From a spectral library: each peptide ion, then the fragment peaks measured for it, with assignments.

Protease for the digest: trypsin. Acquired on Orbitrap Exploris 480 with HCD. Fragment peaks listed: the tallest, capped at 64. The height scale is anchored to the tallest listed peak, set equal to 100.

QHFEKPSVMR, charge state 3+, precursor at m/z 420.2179
108.320 6
110.072 16 imm(H)
115.087 6
116.072 8
118.469 6
120.082 15 imm(F)
129.103 79
130.088 7
136.076 12
136.220 6
147.114 12
166.064 9
175.120 19 y1
199.183 6
220.121 15
221.104 20
240.136 11
247.114 5
248.116 31 b2-H2O
249.097 45 b2-NH3
249.127 6
295.162 43 y5 2+
306.162 7 y2
377.533 17 y9 3+
395.188 13 b3-H2O
396.170 15 b3-NH3
405.229 16 y3
408.542 8
408.877 12
409.205 10
414.218 15 parent-H2O 3+
414.547 30 parent-NH3 3+
415.208 7 y7-NH3 2+
446.276 7
459.217 8
492.261 55 y4
497.265 16 y8 2+
502.251 7
516.731 20
524.222 13 b4-H2O
565.800 8 y9 2+
571.306 11 y5-H2O
573.275 18
589.312 100 y5
717.406 7 y6
Probability: 0.99

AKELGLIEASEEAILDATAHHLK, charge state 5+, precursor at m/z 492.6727
102.056 45 imm(E)
119.058 11
129.103 23 y1-H2O
147.114 14 y1
157.134 10
197.130 11
217.082 11 internal SE
243.136 14 internal EL
259.094 12 internal EE
292.695 11
379.202 15
379.776 10
389.224 20 y7 2+
397.263 13 y3
417.770 11
446.736 52 y8 2+
494.277 13 y9-H2O 2+
499.289 19 b5
503.281 100 y9 2+
559.824 30 y10 2+
595.344 26 y11 2+
595.837 15
605.359 12 y5
612.375 46 b6
659.858 16 y12 2+
706.401 21 y6
720.399 11
725.456 15 b7
816.071 12
868.950 11 b17-NH3 2+
870.493 12
871.473 12
892.472 33 y8
1005.550 16 y9
Probability: 0.99

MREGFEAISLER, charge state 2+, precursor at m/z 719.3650
101.072 18
104.054 21 imm(M)
110.072 36
120.082 11 imm(F)
129.103 84
130.087 11
133.061 12
136.076 29
143.119 31
147.113 30
171.113 23
173.129 28
175.120 90 y1
186.124 12
187.144 45
201.125 31
215.140 16
226.120 21
271.123 24 b2-NH3
272.170 12
287.136 15 y2-NH3
306.110 11
369.227 39
389.189 11
466.281 100
544.324 13
613.347 14
654.345 11
655.391 18
662.857 20
666.734 11
675.358 11
688.394 24 y6
693.830 11
697.358 11
698.356 11
702.361 22
707.388 14
710.378 49
710.852 32 parent-NH3 2+
711.364 19
750.328 19 b6
812.376 11
813.467 20
817.444 11 y7
843.406 11
906.447 17 a8
934.449 22 b8
951.473 14
952.450 17
954.440 15
964.500 17 y8
972.469 93
998.541 33
1003.467 18 b9-H2O
1021.519 32 y9
1022.496 19
1099.597 42
1107.563 13
1134.564 19 b10
1150.573 56 y10
1227.661 14
1235.615 17 a11
1263.599 40 b11
Probability: 0.99

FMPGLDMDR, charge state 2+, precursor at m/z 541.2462
102.056 4
104.054 5 imm(M)
110.072 5
120.081 23 imm(F)
127.087 3 internal PG-CO
129.103 14
130.087 2
136.076 3
143.119 3
147.114 4
155.082 16 internal PG
158.096 3
159.078 3
159.092 8
166.087 2
169.134 6
170.062 3
175.120 15 y1
197.130 4
199.182 5
200.142 6
201.124 10 internal LD-CO
203.119 54
229.120 6 internal LD
233.167 5
251.123 46 a2
251.155 3
255.151 3
268.168 4 internal PGL
272.176 4
279.119 6 b2
341.194 2
360.196 3
383.196 6 internal PGLD
402.191 93 y7 2+
421.189 16 y3
451.234 2
508.244 4
508.573 3
514.248 4
526.593 3
535.604 3
536.209 16
547.228 5
582.315 2
607.322 9
643.360 3
649.299 15 y5
676.807 3
690.362 5
697.818 2
706.322 56 y6
739.854 3
754.358 6
761.859 4
773.460 5
785.374 3
786.349 4 y7-NH3
789.424 4
803.376 100 y7
803.571 3
853.419 3
855.452 5
886.551 3
Probability: 0.99

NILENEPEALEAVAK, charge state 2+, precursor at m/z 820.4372
110.072 10
120.081 14
129.103 100 y1-H2O
136.077 77
143.119 16
171.114 20
175.120 11
193.098 16
200.141 78 a2
218.152 14 y2
228.136 52 b2
243.135 10
341.221 24 b3
388.261 9 y4
464.267 9 y9 2+
602.365 19
611.309 9 internal PEALEA
631.783 13
695.830 36
731.369 14
786.986 10
858.931 13
860.458 21
874.429 10
899.709 11
899.946 15
912.449 9
927.519 75 y9
928.729 9
942.712 57
942.964 49
947.803 15
975.485 22
979.232 9
983.473 30
983.727 33
993.230 14
993.480 16
997.729 78
997.982 88
1021.010 10
1049.482 9
1056.536 14
1061.996 15
1090.528 9
1118.556 9
1119.039 10
1143.542 18
1147.527 36
1154.060 13
1170.618 31 y11
1172.046 18
1189.598 14
1200.090 10
1214.593 16
1228.588 27
1262.563 59
1264.115 23
1271.135 10
1285.632 16
1299.646 63 y12
1300.075 12
1390.638 10
1412.733 22 y13
Probability: 0.99